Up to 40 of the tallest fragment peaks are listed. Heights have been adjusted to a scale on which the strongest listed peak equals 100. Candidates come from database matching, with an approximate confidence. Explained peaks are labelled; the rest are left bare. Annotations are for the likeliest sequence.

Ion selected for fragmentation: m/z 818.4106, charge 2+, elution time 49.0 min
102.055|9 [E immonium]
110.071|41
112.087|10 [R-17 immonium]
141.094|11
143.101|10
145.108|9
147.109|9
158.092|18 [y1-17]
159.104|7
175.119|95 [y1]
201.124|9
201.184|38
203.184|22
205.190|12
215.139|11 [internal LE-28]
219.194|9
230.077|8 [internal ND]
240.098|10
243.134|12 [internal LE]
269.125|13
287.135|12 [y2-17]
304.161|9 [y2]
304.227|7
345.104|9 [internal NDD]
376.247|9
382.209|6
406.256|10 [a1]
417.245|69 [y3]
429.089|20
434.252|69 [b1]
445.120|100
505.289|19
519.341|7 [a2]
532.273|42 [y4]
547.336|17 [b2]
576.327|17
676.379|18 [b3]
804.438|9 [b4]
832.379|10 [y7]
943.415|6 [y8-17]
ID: [iTRAQ8plex]-ELEQANDDLER
Certainty: 99%
Lower-ranked matches: none in contention
Error: +0.7 ppm; Explained intensity: 54%; Bond coverage: 8 of 10; Observed mass: 1634.807 Da

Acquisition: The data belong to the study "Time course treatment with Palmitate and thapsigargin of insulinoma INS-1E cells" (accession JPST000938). The sample was prepared from Rattus rattus. Experimental condition: material: INS-1E insulinoma cells; strain: INS-1E. Protein digestion was performed with trypsin. For these measurements the instrument was LTQ Orbitrap Velos and fragmentation was done by HCD.